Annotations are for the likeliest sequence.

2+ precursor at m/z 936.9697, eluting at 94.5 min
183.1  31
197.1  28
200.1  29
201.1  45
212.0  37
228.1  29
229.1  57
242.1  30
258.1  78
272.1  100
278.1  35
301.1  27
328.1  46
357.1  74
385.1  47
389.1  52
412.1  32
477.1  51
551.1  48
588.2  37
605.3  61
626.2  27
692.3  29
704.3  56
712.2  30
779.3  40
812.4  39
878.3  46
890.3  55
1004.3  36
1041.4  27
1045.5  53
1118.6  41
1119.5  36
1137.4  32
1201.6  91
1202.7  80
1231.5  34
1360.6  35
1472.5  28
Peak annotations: 278.1 y2 | 477.1 y4 | 605.3 y5 | 704.3 y6 | 890.3 y7 | 1004.3 y8 | 1118.6 y9 | 1231.5 y10 | 1360.6 y11 | 272.1 b2 | 385.1 b3 | 357.1 a3 | 1119.5 y9+i
Top hit: [Carbamyl]-LDLQEINNWVQAQMK 0.35; else [Carbamyl]-IDLQEINNWVQAQMK 0.35; else another sequence or form 0.30
Measured neutral mass: 1871.925 Da

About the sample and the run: The protease used was trypsin. Ion dissociation was performed by HCD. Fragment masses are of low resolution, good to about 0.5 m/z.